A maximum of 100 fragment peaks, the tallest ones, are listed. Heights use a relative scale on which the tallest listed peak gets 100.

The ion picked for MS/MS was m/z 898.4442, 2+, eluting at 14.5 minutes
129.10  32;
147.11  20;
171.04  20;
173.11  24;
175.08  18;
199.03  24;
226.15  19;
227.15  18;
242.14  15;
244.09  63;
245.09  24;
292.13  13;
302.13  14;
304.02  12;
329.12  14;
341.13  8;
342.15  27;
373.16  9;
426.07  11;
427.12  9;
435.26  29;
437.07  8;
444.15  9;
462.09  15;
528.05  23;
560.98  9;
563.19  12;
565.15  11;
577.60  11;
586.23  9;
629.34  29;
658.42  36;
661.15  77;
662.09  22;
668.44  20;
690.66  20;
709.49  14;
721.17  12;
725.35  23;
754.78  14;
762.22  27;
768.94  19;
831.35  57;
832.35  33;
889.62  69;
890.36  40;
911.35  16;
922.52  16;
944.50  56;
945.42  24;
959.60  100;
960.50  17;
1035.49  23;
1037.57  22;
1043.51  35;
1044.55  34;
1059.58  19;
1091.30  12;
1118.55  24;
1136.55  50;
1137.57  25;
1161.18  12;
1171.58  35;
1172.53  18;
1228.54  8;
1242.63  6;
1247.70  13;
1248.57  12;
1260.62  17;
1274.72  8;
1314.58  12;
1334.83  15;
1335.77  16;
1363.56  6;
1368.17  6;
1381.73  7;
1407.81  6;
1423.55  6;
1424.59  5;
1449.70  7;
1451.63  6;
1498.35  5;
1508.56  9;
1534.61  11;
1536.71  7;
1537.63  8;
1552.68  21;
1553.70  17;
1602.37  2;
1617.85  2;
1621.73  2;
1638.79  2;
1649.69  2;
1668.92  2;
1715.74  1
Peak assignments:
129.10  y1-18
147.11  y1
226.15  y2-18
242.14  b3-18
244.09  y2
329.12  b4-18
444.15  b5-18
462.09  b5
586.23  y10^2
629.34  y5
725.35  y12^2 or a7
768.94  y13^2
831.35  y7
832.35  y7+i
889.62  precursor-18^2
890.36  precursor-17^2
944.50  y8
945.42  y8+i
1035.49  b10-17
1043.51  y9
1171.58  y10
1172.53  y10+i
1423.55  a13
1449.70  y12
1451.63  b13
1534.61  b14-18
1536.71  y13
1537.63  y13+i
1552.68  b14
1553.70  b14+i
1621.73  a15
1649.69  b15
Best hit: ASTSDYQVISDRQTPK 99%
Formula: C75H122N22O29 | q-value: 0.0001 | Protein match: Nucleoporin NUP35 (Nup35, Q8R4R6) | Protein's organism: Mus musculus | Neutral mass: 1794.874 Da | Residues whose order the peaks leave open: A1-T3, S10-D11, R12-Q13

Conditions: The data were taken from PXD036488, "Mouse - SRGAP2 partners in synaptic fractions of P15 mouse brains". Sample species: Mus musculus. Sample details: strain: Swiss; material: brain synaptic membrane fraction; time: postnatal day 15; extract: co-immunoprecipitation, on-bead tryptic digest. The proteins were cleaved with trypsin. How were the spectra acquired? On Orbitrap Fusion, using HCD. Fragment masses are of low resolution, good to about 0.5 m/z.